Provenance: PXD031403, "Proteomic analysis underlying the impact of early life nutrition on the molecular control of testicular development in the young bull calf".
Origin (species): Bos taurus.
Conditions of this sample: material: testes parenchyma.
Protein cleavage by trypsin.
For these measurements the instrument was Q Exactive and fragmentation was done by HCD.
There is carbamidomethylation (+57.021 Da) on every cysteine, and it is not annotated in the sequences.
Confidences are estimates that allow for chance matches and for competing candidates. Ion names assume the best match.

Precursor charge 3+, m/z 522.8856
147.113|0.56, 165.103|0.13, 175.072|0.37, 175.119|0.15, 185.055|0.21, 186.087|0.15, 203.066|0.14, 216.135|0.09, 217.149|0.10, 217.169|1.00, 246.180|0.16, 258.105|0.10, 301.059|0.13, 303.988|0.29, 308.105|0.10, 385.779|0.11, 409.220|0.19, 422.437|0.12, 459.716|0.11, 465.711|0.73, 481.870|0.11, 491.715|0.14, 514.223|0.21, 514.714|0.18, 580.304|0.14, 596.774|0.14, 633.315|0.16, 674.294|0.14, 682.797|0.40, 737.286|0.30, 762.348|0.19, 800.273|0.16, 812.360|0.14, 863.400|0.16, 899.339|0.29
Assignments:
  175.12 y_1+ +R
  409.22 y_3+ +SF
  633.32 y_5+ +SH
  762.35 y_6+ +E
  863.40 y_7+ +T
  596.77 y_10++ +NSQ
  682.80 y_12++ +GD
  203.07 b_2+ +DS
  674.29 y_12-NH3++
  185.06 b_2-H2O+
  175.07 a_2+
Hits:
#1 DSGDNSQTESHSFR: very high
Matched intensity: 29% | Cleavages seen: 7 of 13 | Neutral mass: 1565.635 Da